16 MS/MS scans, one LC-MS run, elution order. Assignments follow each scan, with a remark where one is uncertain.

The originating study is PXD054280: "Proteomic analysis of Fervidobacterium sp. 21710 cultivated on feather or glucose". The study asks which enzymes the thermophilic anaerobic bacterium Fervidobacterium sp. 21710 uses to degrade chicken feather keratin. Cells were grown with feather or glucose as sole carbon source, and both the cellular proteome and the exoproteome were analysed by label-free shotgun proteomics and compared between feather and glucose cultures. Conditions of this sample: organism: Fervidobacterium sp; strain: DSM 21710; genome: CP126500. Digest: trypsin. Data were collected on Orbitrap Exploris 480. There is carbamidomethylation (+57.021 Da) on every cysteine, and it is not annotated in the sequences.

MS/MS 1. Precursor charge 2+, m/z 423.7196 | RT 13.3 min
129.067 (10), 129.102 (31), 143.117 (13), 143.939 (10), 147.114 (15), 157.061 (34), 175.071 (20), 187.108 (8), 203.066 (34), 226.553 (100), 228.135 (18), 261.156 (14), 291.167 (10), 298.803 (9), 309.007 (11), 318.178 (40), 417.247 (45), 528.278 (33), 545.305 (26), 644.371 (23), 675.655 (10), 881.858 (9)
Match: SDVQVGGGK
Chance of being right: 0.99
Chemical formula: C34H59N11O14; Monoisotopic mass: 845.4243 Da; Explained intensity: 59%; Backbone bonds with an ion: 6 of 8; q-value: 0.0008
Matched peaks:
129.067 10 ?
129.102 31 y1-18
143.117 13 ?
143.939 10 ?
147.114 15 y1
157.061 34 ?
175.071 20 a2
187.108 8 y2-17
203.066 34 b2
226.553 100 ?
228.135 18 int(VQ)
261.156 14 y3
291.167 10 ?
298.803 9 ?
309.007 11 ?
318.178 40 y4
417.247 45 y5
528.278 33 y6-17
545.305 26 y6
644.371 23 y7
675.655 10 ?
881.858 9 ?

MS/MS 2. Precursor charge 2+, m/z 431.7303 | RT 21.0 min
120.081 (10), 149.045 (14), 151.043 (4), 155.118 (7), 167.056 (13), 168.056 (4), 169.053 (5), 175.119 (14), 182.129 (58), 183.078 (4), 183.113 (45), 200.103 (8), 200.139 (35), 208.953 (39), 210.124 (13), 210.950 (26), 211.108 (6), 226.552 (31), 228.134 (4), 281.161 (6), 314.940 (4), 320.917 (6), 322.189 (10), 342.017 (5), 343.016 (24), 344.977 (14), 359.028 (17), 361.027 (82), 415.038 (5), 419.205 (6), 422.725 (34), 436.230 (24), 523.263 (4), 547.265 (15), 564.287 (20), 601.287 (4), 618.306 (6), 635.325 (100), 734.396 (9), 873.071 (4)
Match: QVAQNFR
Chance of being right: 0.99
Chemical formula: C37H59N13O11; Monoisotopic mass: 861.4457 Da; Explained intensity: 44%; Backbone bonds with an ion: 6 of 6; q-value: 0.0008
Matched peaks:
120.081 10 imm F
149.045 14 ?
151.043 4 ?
155.118 7 ?
167.056 13 ?
168.056 4 ?
169.053 5 ?
175.119 14 y1
182.129 58 ?
183.078 4 ?
183.113 45 ?
200.103 8 int(AQ)
200.139 35 a2
208.953 39 ?
210.124 13 b2-18
210.950 26 ?
211.108 6 b2-17
226.552 31 ?
228.134 4 b2
281.161 6 b3-18
314.940 4 ?
320.917 6 ?
322.189 10 y2
342.017 5 ?
343.016 24 ?
344.977 14 ?
359.028 17 ?
361.027 82 ?
415.038 5 ?
419.205 6 y3-17
422.725 34 precursor-18(2+)
436.230 24 y3
523.263 4 b5-18
547.265 15 y4-17
564.287 20 y4
601.287 4 ?
618.306 6 y5-17
635.325 100 y5
734.396 9 y6
873.071 4 ?

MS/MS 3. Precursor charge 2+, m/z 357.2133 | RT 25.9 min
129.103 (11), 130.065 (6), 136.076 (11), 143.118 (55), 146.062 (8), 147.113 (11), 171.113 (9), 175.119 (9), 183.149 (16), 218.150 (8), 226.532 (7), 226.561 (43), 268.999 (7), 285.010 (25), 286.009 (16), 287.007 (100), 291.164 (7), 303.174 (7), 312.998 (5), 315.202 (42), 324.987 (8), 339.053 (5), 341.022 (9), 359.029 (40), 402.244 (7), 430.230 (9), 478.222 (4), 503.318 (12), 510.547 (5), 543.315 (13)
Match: GIIDPAK
Chance of being right: 0.98
Chemical formula: C32H56N8O10; Monoisotopic mass: 712.4119 Da; Explained intensity: 31%; Backbone bonds with an ion: 5 of 6; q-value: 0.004
Matched peaks:
129.103 11 y1-18
130.065 6 ?
136.076 11 ?
143.118 55 a2
146.062 8 ?
147.113 11 y1
171.113 9 b2
175.119 9 ?
183.149 16 ?
218.150 8 y2
226.532 7 ?
226.561 43 ?
268.999 7 ?
285.010 25 ?
286.009 16 ?
287.007 100 ?
291.164 7 ?
303.174 7 ?
312.998 5 ?
315.202 42 y3
324.987 8 ?
339.053 5 ?
341.022 9 ?
359.029 40 ?
402.244 7 ?
430.230 9 y4
478.222 4 ?
503.318 12 ?
510.547 5 ?
543.315 13 y5

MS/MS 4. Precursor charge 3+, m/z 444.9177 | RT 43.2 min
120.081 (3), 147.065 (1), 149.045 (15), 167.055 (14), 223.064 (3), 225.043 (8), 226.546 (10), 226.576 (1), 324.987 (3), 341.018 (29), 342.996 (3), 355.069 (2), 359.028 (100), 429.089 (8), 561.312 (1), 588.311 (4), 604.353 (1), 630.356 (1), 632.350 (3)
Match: RYLQALGLENR
Chance of being right: 0.80
Matched peaks:
120.081 3 ?
147.065 1 ?
149.045 15 ?
167.055 14 ?
223.064 3 ?
225.043 8 ?
226.546 10 ?
226.576 1 ?
324.987 3 ?
341.018 29 ?
342.996 3 ?
355.069 2 ?
359.028 100 ?
429.089 8 ?
561.312 1 b4
588.311 4 y5
604.353 1 a5
630.356 1 ?
632.350 3 b5

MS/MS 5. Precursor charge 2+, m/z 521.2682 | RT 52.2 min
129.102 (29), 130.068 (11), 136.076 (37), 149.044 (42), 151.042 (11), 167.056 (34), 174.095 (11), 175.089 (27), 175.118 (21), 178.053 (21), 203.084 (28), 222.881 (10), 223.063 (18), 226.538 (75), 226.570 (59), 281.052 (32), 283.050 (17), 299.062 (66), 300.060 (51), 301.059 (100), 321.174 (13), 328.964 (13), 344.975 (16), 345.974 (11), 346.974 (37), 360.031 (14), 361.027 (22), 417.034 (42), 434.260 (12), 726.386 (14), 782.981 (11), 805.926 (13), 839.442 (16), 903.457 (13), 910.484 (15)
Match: MALYELSSK
Chance of being right: 0.75
Matched peaks:
129.102 29 y1-18
130.068 11 ?
136.076 37 imm Y
149.044 42 ?
151.042 11 ?
167.056 34 ?
174.095 11 ?
175.089 27 a2
175.118 21 ?
178.053 21 ?
203.084 28 b2
222.881 10 ?
223.063 18 ?
226.538 75 ?
226.570 59 ?
281.052 32 ?
283.050 17 ?
299.062 66 ?
300.060 51 ?
301.059 100 ?
321.174 13 y3
328.964 13 ?
344.975 16 ?
345.974 11 ?
346.974 37 ?
360.031 14 ?
361.027 22 ?
417.034 42 ?
434.260 12 y4
726.386 14 ?
782.981 11 ?
805.926 13 ?
839.442 16 y7
903.457 13 ?
910.484 15 y8

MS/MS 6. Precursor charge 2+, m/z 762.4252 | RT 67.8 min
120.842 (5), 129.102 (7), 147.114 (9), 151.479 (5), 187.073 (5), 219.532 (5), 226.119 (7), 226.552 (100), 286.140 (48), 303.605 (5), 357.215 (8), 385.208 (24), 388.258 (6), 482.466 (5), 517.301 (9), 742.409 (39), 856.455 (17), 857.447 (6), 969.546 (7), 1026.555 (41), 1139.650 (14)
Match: ADVVIGLNPQQ[+0.9840]LQK
Chance of being right: 0.75
Could also be: ADVVIGLNPQ[+0.9840]QLQK (prob. 0.10); ADVVIGLNPQQLQ[+0.9840]K (prob. 0.10)
Matched peaks (best match):
120.842 5 ?
129.102 7 y1-18
147.114 9 y1
151.479 5 ?
187.073 5 b2
219.532 5 ?
226.119 7 int(PQ)
226.552 100 ?
286.140 48 b3
303.605 5 ?
357.215 8 a4
385.208 24 b4
388.258 6 y3
482.466 5 ?
517.301 9 y4
742.409 39 y6
856.455 17 y7
857.447 6 ?
969.546 7 y8
1026.555 41 y9
1139.650 14 y10

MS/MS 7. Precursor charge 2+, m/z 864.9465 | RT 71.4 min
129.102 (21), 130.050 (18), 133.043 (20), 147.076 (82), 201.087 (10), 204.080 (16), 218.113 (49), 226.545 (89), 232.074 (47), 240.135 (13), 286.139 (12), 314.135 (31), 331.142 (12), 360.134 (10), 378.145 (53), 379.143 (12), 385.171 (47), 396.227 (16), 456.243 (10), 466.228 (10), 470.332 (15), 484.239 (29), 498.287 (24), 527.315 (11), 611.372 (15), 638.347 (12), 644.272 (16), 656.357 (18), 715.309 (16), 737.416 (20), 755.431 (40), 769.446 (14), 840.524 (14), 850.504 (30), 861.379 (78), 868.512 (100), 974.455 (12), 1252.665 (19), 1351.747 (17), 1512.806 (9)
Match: EKGVELVIPTDAVCAQ
Chance of being right: 0.90
Chemical formula: C74H125N19O26S; Monoisotopic mass: 1727.8764 Da; Explained intensity: 76%; Backbone bonds with an ion: 7 of 15; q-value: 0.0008
Matched peaks:
129.102 21 ?
130.050 18 y1-17
133.043 20 imm C(cam)
147.076 82 y1
201.087 10 y2-17
204.080 16 int(CA-28)
218.113 49 y2
226.545 89 ?
232.074 47 int(CA)
240.135 13 b2-18
286.139 12 int(GVE)
314.135 31 int(PTD)
331.142 12 int(AVC)
360.134 10 y3-18
378.145 53 y3
379.143 12 ?
385.171 47 int(PTDA)
396.227 16 b4-18
456.243 10 ?
466.228 10 ?
470.332 15 ?
484.239 29 int(PTDAV)
498.287 24 ?
527.315 11 ?
611.372 15 ?
638.347 12 b6-18
644.272 16 int(PTDAVC)
656.357 18 b6
715.309 16 ?
737.416 20 b7-18
755.431 40 b7
769.446 14 ?
840.524 14 ?
850.504 30 b8-18
861.379 78 y8
868.512 100 b8
974.455 12 y9
1252.665 19 b12
1351.747 17 b13
1512.806 9 ?

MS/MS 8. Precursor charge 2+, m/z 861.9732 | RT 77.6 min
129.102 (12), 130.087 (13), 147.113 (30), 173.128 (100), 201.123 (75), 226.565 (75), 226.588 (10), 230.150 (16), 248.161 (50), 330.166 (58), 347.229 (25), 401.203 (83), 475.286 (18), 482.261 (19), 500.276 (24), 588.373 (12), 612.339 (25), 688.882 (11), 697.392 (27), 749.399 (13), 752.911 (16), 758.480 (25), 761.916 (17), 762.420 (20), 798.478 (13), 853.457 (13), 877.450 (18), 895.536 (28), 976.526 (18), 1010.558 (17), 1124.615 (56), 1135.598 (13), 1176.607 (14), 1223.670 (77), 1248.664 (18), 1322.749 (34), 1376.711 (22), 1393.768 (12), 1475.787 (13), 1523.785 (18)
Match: SIEAVVNDHGLLQVTK
Chance of being right: 0.99
Chemical formula: C75H127N21O25; Monoisotopic mass: 1721.9312 Da; Explained intensity: 83%; Backbone bonds with an ion: 13 of 15; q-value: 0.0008
Matched peaks:
129.102 12 y1-18
130.087 13 y1-17
147.113 30 y1
173.128 100 a2
201.123 75 b2
226.565 75 ?
226.588 10 ?
230.150 16 y2-18
248.161 50 y2
330.166 58 b3
347.229 25 y3
401.203 83 b4
475.286 18 y4
482.261 19 b5-18
500.276 24 b5
588.373 12 y5
612.339 25 y11(2+)
688.882 11 y13-17(2+)
697.392 27 y13(2+)
749.399 13 ?
752.911 16 y14-18(2+)
758.480 25 y7
761.916 17 y14(2+)
762.420 20 y14(2+) M+1
798.478 13 ?
853.457 13 precursor-17(2+)
877.450 18 ?
895.536 28 y8
976.526 18 ?
1010.558 17 y9
1124.615 56 y10
1135.598 13 ?
1176.607 14 ?
1223.670 77 y11
1248.664 18 b12
1322.749 34 y12
1376.711 22 b13
1393.768 12 y13
1475.787 13 b14
1523.785 18 ?

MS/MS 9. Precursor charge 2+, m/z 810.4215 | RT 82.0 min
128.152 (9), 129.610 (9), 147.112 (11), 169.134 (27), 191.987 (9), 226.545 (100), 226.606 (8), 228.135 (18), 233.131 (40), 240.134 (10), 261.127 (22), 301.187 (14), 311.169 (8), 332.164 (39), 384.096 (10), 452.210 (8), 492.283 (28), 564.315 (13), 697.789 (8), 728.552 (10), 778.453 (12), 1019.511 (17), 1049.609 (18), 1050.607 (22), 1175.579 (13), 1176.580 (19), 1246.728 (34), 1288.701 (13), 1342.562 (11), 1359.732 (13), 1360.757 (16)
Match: M[+15.9949]IALGVN[+0.9840]EFVEVGPK
Chance of being right: 0.80
Matched peaks:
128.152 9 ?
129.610 9 ?
147.112 11 y1
169.134 27 ?
191.987 9 ?
226.545 100 ?
226.606 8 ?
228.135 18 ?
233.131 40 a2
240.134 10 ?
261.127 22 b2
301.187 14 y3
311.169 8 ?
332.164 39 b3
384.096 10 ?
452.210 8 ?
492.283 28 ?
564.315 13 ?
697.789 8 ?
728.552 10 ?
778.453 12 ?
1019.511 17 y9
1049.609 18 ?
1050.607 22 ?
1175.579 13 y11
1176.580 19 ?
1246.728 34 ?
1288.701 13 y12
1342.562 11 ?
1359.732 13 y13
1360.757 16 ?

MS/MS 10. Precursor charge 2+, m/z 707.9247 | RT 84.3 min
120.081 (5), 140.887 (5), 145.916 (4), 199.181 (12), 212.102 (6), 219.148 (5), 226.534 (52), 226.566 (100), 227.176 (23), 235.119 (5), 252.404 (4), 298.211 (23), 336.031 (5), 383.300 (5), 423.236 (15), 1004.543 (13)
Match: LLALPNVVATPHIG
Chance of being right: 0.90
Chemical formula: C66H111N17O17; Monoisotopic mass: 1413.8344 Da; Explained intensity: 30%; Backbone bonds with an ion: 4 of 13; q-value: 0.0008
Matched peaks:
120.081 5 ?
140.887 5 ?
145.916 4 ?
199.181 12 a2
212.102 6 ?
219.148 5 ?
226.534 52 ?
226.566 100 ?
227.176 23 b2
235.119 5 ?
252.404 4 ?
298.211 23 b3
336.031 5 ?
383.300 5 ?
423.236 15 y4
1004.543 13 y10

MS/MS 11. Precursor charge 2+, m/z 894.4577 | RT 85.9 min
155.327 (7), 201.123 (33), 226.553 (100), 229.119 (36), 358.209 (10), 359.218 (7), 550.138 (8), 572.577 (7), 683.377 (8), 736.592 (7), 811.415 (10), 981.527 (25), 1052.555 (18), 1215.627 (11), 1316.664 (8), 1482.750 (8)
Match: DIVGSTYAGIYDATLTK
Chance of being right: 0.90
Chemical formula: C80H126N18O28; Monoisotopic mass: 1786.8989 Da; Explained intensity: 47%; Backbone bonds with an ion: 6 of 16; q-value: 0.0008
Matched peaks:
155.327 7 ?
201.123 33 a2
226.553 100 ?
229.119 36 b2
358.209 10 ?
359.218 7 ?
550.138 8 ?
572.577 7 ?
683.377 8 ?
736.592 7 ?
811.415 10 y7
981.527 25 y9
1052.555 18 y10
1215.627 11 y11
1316.664 8 y12
1482.750 8 ?

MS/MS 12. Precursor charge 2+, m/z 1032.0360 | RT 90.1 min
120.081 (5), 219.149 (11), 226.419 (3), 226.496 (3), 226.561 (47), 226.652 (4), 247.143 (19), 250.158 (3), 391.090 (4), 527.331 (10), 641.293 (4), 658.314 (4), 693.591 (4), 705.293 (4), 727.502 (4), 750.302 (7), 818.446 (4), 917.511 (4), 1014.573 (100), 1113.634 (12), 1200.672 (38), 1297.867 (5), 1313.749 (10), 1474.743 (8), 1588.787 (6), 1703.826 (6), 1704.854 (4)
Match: FVIDN[+0.9840]CISVPVYQPVGVR
Chance of being right: 0.98
Chemical formula: C94H147N23O27S; Monoisotopic mass: 2062.0557 Da; Explained intensity: 71%; Backbone bonds with an ion: 10 of 17; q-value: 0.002
Matched peaks:
120.081 5 imm F
219.149 11 a2
226.419 3 ?
226.496 3 ?
226.561 47 ?
226.652 4 ?
247.143 19 b2
250.158 3 ?
391.090 4 int(DN[+0.9840]C)
527.331 10 y5
641.293 4 ?
658.314 4 ?
693.591 4 ?
705.293 4 ?
727.502 4 ?
750.302 7 b6
818.446 4 y7
917.511 4 y8
1014.573 100 y9
1113.634 12 y10
1200.672 38 y11
1297.867 5 ?
1313.749 10 y12
1474.743 8 ?
1588.787 6 y14
1703.826 6 y15
1704.854 4 ?

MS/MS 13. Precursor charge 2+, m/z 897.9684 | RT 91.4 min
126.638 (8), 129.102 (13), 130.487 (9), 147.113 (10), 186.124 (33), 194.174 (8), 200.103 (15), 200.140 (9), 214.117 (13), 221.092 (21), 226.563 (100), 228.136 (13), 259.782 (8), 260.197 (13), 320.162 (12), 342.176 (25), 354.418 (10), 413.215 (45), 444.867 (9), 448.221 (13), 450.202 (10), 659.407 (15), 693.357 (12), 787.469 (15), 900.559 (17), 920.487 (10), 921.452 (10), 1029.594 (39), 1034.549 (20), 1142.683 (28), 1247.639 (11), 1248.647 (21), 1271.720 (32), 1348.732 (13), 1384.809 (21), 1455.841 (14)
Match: YGVQVDVIQ[+0.9840]VNFGDIK
Chance of being right: 0.90
Chemical formula: C82H127N19O26; Monoisotopic mass: 1793.9200 Da; Explained intensity: 20%; Backbone bonds with an ion: 8 of 15; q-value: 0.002
Matched peaks:
126.638 8 ?
129.102 13 y1-18
130.487 9 ?
147.113 10 y1
186.124 33 ?
194.174 8 ?
200.103 15 ?
200.140 9 ?
214.117 13 ?
221.092 21 b2
226.563 100 ?
228.136 13 ?
259.782 8 ?
260.197 13 y2
320.162 12 b3
342.176 25 ?
354.418 10 ?
413.215 45 ?
444.867 9 ?
448.221 13 b4
450.202 10 ?
659.407 15 ?
693.357 12 y6
787.469 15 ?
900.559 17 ?
920.487 10 ?
921.452 10 ?
1029.594 39 ?
1034.549 20 y9
1142.683 28 ?
1247.639 11 ?
1248.647 21 y11
1271.720 32 ?
1348.732 13 ?
1384.809 21 ?
1455.841 14 ?

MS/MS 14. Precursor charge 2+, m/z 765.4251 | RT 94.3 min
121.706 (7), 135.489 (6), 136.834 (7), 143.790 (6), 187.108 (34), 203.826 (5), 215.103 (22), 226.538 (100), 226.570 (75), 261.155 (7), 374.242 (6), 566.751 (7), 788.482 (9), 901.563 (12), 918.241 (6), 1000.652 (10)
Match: DVEGEVLTTLVLNK
Chance of being right: 0.90
Chemical formula: C67H116N16O24; Monoisotopic mass: 1528.8348 Da; Explained intensity: 32%; Backbone bonds with an ion: 6 of 13; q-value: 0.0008
Matched peaks:
121.706 7 ?
135.489 6 ?
136.834 7 ?
143.790 6 ?
187.108 34 a2
203.826 5 ?
215.103 22 b2
226.538 100 ?
226.570 75 ?
261.155 7 y2
374.242 6 y3
566.751 7 ?
788.482 9 y7
901.563 12 y8
918.241 6 ?
1000.652 10 y9

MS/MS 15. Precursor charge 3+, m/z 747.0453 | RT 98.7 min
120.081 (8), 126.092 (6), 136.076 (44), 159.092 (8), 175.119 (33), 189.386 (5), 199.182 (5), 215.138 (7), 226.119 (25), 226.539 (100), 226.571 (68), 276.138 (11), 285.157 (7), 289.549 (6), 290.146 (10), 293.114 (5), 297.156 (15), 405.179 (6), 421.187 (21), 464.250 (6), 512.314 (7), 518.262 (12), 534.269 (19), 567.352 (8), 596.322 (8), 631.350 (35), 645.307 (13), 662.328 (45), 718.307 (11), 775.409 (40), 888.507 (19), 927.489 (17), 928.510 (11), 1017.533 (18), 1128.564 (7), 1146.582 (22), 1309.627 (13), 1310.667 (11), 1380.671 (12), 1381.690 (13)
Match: MKEMIPQAYEELIQIMDR via the M+1 peak
Chance of being right: 0.90
Chemical formula: C97H160N24O30S3; Monoisotopic mass: 2237.0894 Da; Explained intensity: 46%; Backbone bonds with an ion: 9 of 17; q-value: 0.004
Matched peaks:
120.081 8 ?
126.092 6 ?
136.076 44 imm Y
159.092 8 ?
175.119 33 y1
189.386 5 ?
199.182 5 ?
215.138 7 ?
226.119 25 int(PQ)
226.539 100 ?
226.571 68 ?
276.138 11 ?
285.157 7 ?
289.549 6 ?
290.146 10 y2
293.114 5 int(YE)
297.156 15 int(PQA)
405.179 6 ?
421.187 21 y3
464.250 6 ?
512.314 7 ?
518.262 12 ?
534.269 19 y4
567.352 8 ?
596.322 8 ?
631.350 35 ?
645.307 13 y5-17
662.328 45 y5
718.307 11 int(PQAYEE)
775.409 40 y6
888.507 19 ?
927.489 17 ?
928.510 11 ?
1017.533 18 y8
1128.564 7 y9-18
1146.582 22 y9
1309.627 13 ?
1310.667 11 ?
1380.671 12 y11
1381.690 13 ?

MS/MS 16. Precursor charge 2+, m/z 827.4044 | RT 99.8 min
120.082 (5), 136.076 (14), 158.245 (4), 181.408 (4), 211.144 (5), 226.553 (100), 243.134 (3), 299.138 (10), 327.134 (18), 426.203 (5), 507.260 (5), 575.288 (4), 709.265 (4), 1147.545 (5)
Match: YYVFPIYSNPMIF
Chance of being right: 0.85
Chemical formula: C84H112N14O19S; Monoisotopic mass: 1652.7949 Da; Explained intensity: 33%; Backbone bonds with an ion: 3 of 12; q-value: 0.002
Matched peaks:
120.082 5 imm F
136.076 14 imm Y
158.245 4 ?
181.408 4 ?
211.144 5 ?
226.553 100 ?
243.134 3 ?
299.138 10 a2
327.134 18 b2
426.203 5 b3
507.260 5 y4
575.288 4 ?
709.265 4 ?
1147.545 5 b9